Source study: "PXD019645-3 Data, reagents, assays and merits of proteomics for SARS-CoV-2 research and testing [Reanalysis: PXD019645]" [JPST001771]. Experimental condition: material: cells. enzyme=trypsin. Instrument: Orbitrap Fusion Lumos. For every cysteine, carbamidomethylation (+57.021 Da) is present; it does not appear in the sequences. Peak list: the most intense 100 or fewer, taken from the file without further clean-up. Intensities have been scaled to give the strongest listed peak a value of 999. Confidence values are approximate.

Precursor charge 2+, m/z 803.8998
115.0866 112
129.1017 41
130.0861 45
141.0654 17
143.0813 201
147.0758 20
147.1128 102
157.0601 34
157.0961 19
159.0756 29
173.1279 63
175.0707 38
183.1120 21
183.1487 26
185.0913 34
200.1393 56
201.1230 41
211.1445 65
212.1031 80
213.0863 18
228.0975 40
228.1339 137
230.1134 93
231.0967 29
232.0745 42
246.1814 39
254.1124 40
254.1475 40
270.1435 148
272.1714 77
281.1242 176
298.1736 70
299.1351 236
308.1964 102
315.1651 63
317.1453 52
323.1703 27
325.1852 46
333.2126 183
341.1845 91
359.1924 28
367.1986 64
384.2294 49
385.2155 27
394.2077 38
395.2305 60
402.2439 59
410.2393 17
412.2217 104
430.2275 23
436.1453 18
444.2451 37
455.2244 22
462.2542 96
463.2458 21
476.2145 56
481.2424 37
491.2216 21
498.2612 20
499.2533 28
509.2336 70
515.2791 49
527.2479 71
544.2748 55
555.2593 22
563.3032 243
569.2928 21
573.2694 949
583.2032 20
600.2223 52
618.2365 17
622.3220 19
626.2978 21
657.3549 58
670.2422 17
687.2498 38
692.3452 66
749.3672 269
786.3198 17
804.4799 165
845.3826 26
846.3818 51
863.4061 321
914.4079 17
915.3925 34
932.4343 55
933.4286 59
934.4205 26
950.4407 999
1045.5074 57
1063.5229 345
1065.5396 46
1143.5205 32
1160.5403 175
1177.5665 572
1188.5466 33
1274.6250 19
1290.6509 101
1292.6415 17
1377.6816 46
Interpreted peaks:
y1 +K	147.1128
y2 +V	246.1814
y3 +S	333.2126
y4 +E	462.2542
y5 +T	563.3032
y6 +E	692.3452
y7 +G	749.3672
y8 +N	863.4061
y9 +S	950.4407
y10 +L	1063.5229
y11 +N	1177.5665
y12 +L	1290.6509
y13 +S	1377.6816
b2 +AA	143.0813
b3 +S	230.1134
b4 +S	317.1453
b5 +L	430.2275
b6 +N	544.2748
b7 +L	657.3549
y1-H2O	129.1017
y1-NH3	130.0861
y4-H2O	444.2451
y8-NH3	846.3818
y9-H2O	932.4343
y10-H2O	1045.5074
y11-NH3	1160.5403
b3-H2O	212.1031
b4-H2O	299.1351
b5-H2O	412.2217
b6-NH3	527.2479
a2	115.0866
int. AS-H2O	141.0654
int. SS-CO	147.0758
int. SS-H2O	157.0601
int. AS	159.0756
int. SL-CO	173.1279
int. SS	175.0707
int. SL-H2O	183.1120
int. LN-CO	200.1393
int. SL	201.1230
int. ET-H2O	213.0863
int. LN	228.1339
int. ET	231.0967
int. SLN	315.1651
int. ASSL	359.1924
Top hit: AASSLNLSNGETESVK, probability 99%
Modifications: none; Formula: C65H111N19O28; Calculated mass: 1605.7846 Da; Mass error: +0.3 ppm; Intensity explained: 62%; Backbone bonds with an ion: 14 of 15; Order not shown by the fragments: none